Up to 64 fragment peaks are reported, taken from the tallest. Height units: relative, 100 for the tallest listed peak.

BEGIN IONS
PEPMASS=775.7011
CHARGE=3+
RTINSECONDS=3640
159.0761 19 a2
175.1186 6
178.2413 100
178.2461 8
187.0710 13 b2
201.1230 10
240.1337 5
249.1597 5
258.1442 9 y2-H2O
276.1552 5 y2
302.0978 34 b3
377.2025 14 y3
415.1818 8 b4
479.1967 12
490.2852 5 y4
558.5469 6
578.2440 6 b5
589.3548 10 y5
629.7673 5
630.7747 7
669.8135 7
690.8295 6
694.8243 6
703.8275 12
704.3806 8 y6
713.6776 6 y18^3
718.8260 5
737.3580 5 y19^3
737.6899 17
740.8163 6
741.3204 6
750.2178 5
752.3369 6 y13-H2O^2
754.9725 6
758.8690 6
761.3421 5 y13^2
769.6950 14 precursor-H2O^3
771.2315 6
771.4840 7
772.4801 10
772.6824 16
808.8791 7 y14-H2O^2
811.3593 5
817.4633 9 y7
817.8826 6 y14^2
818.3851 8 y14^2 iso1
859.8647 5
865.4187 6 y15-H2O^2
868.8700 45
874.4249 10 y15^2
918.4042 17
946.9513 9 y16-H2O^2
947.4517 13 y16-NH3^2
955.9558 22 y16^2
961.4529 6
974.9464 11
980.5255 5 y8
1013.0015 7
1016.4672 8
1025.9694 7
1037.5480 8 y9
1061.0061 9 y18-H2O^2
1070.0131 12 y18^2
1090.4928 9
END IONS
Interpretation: DADLYLLDSPFGYLDVLTEK + a potassium ion in place of a proton (+37.956 Da) (site open)
Estimated confidence: 0.90
From protein: Cystic fibrosis transmembrane conductance regulator (CFTR, P13569)
Protein's organism: Homo sapiens
Measured neutral mass: 2324.081 Da

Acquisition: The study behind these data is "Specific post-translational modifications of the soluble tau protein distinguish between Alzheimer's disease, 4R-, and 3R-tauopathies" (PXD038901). Organism of origin: Homo sapiens. Sarkosyl fractionation of cortex; soluble tau immunoprecipitated (HJ8.7), insoluble pellet urea-solubilised; trypsin digestion; nanoLC C18, Orbitrap Fusion Lumos, DDA HCD for PTMs and SureQuant PRM with AQUA peptides for isoforms. Sample conditions: material: post mortem brain cortex. Protein digestion was performed with trypsin. The peptide ions were fragmented by HCD; the mass spectrometer was Orbitrap Fusion Lumos.